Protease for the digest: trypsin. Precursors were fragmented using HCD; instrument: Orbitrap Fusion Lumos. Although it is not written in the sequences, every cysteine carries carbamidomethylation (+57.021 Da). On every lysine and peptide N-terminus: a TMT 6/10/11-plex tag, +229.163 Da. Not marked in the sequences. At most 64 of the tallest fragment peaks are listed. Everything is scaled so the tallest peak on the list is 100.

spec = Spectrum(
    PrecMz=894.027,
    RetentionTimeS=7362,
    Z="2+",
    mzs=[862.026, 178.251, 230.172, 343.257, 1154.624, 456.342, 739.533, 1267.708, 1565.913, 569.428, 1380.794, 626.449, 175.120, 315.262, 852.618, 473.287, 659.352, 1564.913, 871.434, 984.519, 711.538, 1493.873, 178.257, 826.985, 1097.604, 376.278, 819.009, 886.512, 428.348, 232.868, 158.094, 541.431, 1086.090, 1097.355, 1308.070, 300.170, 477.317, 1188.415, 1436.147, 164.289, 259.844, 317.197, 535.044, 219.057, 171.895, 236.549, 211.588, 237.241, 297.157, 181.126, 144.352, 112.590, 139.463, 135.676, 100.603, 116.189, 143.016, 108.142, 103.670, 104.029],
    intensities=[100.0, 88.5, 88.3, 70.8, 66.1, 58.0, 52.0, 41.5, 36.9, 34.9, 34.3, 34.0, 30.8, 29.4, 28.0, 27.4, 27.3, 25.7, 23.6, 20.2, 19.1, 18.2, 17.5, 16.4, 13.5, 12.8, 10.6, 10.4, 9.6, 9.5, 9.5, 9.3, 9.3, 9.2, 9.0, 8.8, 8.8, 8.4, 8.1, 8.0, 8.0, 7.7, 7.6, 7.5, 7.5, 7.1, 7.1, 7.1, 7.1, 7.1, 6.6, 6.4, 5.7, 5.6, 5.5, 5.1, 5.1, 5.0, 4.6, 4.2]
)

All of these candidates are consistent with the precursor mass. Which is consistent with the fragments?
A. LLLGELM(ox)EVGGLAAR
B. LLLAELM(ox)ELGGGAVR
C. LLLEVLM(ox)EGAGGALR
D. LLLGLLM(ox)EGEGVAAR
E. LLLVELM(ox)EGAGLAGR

(D)

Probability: 99%
Labelled peaks: parent-CH4SO++ at 862.026; tag ion at 230.172; b(1)+ at 343.257; y(12)-CH4SO+ at 1154.624; b(2)+ at 456.342; b(5)+ at 739.533; y(13)-CH4SO+ at 1267.708; b(3)+ at 569.428; y(14)-CH4SO+ at 1380.794; b(4)+ at 626.449; y(1)+ at 175.120; a(1)+ at 315.262; b(6)+ at 852.618; y(5)+ at 473.287; y(7)+ at 659.352; y(9)-CH4SO+ at 871.434; y(10)-CH4SO+ at 984.519; a(5)+ at 711.538; y(11)-CH4SO+ at 1097.604; a(2)+ at 428.348; y(1)-NH3+ at 158.094; a(3)+ at 541.431; y(3)-NH3+ at 300.170; y(3)+ at 317.197